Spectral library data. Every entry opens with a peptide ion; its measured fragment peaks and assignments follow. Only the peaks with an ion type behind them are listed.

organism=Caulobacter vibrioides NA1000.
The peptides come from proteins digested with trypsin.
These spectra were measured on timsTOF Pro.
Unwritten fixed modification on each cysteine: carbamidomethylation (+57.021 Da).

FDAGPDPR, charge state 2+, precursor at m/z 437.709
213.0857 30 PD internal
235.1031 48 a2
255.1479 87 y2-NH3
263.1033 228 b2
272.1706 999 y2
484.2533 112 y4
524.2449 32 y5-NH3
541.2714 541 y5
612.3100 753 y6
727.3376 527 y7
Est. probability: 0.99

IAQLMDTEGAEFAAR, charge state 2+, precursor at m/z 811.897
246.1539 55 y2
313.1854 555 b3
317.1918 75 y3
398.2731 75 a4
426.2708 431 b4
464.2523 46 y4
488.2178 63 QLMD internal
557.3102 165 b5
593.3068 66 y5
647.3104 47 y6-NH3
664.3373 168 y6
672.3303 128 b6
719.8369 165 y13++
720.3361 238 y13++ M+1
721.3643 628 y7
755.3589 56 y14++
773.3847 116 b7
850.3987 262 y8
933.4475 55 y9-H2O
951.4557 348 y9
1048.4741 50 y10-H2O
1066.4803 631 y10
1179.5242 47 y11-H2O
1197.5203 785 y11
1310.6130 324 y12
1420.6560 252 y13-H2O
1622.7821 999 p
Est. probability: 0.99